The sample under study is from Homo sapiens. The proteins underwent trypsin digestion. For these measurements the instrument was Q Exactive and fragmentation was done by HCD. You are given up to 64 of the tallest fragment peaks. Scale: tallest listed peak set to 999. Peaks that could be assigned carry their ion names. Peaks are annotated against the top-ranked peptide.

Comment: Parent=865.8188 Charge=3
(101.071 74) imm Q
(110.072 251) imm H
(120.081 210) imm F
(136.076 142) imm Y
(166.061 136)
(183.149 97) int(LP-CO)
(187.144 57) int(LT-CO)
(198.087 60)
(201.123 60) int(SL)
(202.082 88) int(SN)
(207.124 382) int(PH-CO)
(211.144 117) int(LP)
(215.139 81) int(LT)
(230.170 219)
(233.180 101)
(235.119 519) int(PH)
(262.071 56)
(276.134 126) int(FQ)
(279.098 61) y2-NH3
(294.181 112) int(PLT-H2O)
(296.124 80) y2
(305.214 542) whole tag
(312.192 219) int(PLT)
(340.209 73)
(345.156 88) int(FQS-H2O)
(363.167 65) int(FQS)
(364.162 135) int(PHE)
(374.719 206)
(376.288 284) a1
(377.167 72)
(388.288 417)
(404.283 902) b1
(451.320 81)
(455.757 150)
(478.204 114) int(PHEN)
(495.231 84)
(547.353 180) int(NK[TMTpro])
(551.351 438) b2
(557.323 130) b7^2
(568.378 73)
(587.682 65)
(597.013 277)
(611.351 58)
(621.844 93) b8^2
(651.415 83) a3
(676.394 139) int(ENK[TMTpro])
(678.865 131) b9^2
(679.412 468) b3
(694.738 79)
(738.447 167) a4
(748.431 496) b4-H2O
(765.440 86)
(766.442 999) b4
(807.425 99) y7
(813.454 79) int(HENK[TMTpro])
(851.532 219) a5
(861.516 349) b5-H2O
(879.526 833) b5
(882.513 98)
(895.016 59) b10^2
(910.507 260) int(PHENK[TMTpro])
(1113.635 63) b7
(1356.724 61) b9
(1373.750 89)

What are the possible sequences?
1) [TMTpro]-VFQSLPHENK[TMTpro]PLTLSNY	very high, 99%

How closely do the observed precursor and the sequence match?
Calculated m/z 865.8191 implies an error of -0.3 ppm.

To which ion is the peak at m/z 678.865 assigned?
Ion: b9^2. m/z: 678.865. Corresponds to the first 9 residues (VFQSLPHEN), charge 2+.

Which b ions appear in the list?
b1, b2, b3, b4, b5, b7, b8, b9 and b10.

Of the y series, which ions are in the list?
y2 and y7.